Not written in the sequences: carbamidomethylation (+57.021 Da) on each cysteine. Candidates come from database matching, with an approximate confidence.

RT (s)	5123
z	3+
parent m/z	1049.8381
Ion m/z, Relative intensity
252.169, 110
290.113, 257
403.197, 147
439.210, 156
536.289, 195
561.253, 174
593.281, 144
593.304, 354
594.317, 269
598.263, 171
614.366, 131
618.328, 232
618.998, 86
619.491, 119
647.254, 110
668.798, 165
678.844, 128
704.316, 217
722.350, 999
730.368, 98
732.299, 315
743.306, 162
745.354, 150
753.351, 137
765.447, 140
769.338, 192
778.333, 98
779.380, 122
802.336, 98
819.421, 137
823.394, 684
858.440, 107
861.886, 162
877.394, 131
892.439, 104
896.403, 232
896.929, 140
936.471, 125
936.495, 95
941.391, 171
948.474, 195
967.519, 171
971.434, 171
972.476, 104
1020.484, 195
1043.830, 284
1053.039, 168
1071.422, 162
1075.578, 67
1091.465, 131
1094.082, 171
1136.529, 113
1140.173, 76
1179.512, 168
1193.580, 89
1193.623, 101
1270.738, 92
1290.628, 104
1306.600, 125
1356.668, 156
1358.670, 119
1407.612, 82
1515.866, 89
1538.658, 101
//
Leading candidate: VGYDNNTLDWGTAEALAYGSLLTEGFDVR [strong]
Modifications: none
Formula: C140H207N35O48
Share of listed intensity explained: 33%
Bonds covered: 9 of 28
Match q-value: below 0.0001
Protein: oxoglutarate dehydrogenase (succinyl-transferring) (SAMN05444388_101694, A0A1M6QCM0)
Residues: 578-606
Organism: Flavobacterium johnsoniae
Residues the ladder does not order: V1-L8, D9-A13, E14-A17, G19-L21, F26-R29
Assignments:
y6	722.350
y7	823.394
y5	593.304
prec-H2O+++	1043.830
y4	536.289
y18-NH3++	948.474
y12	1356.668
y7-H2O++	403.197
b8	877.394
y12++	678.844
y8	936.471
y11	1193.623
b13	1407.612

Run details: Species sampled: Flavobacterium johnsoniae. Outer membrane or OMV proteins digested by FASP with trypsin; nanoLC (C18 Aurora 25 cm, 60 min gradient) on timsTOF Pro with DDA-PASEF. Conditions of this sample: medium: CYE medium. The sample was digested using trypsin. Acquired on timsTOF Pro.